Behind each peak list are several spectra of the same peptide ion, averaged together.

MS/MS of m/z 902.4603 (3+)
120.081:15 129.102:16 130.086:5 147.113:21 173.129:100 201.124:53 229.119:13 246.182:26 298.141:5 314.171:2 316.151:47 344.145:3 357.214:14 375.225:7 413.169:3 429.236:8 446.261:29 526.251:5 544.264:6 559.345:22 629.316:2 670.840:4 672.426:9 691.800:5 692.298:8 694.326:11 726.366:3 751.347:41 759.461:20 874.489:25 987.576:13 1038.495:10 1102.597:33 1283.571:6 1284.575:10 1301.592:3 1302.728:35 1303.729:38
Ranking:
1. ETNVILSM[Oxidation]DNNRSLDLDSIIAEVK (strong)
Mods: oxidation on M8
Molecular formula: C113H193N31O43S
Calculated monoisotopic mass: 2704.3589 Da
Matched intensity: 56%
Bonds covered: 11 of 23
Protein: Keratin, type II cytoskeletal 1 (KRT1, P04264)
Location: 332-355
Species: Homo sapiens
Peak assignments:
| m/z | ion |
|---|---|
| 129.10 | y1-H2O+ |
| 130.09 | y1-NH3+ |
| 147.11 | y1+ |
| 246.18 | y2+ |
| 298.14 | internal SLD-H2O |
| 314.17 | internal IAE |
| 316.15 | internal SLD |
| 344.15 | internal DLD |
| 357.21 | y3-H2O+ |
| 375.23 | y3+ |
| 429.24 | y4-NH3+ |
| 446.26 | y4+ |
| 559.35 | y5+ |
| 672.43 | y6+ |
| 759.46 | y7+ |
| 874.49 | y8+ |
| 987.58 | y9+ |
| 1102.60 | y10+ |
| 1302.73 | y12+ |
| 1303.73 | y12+ M+1 |

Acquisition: Species of origin: Homo sapiens. Fragmentation | HCD.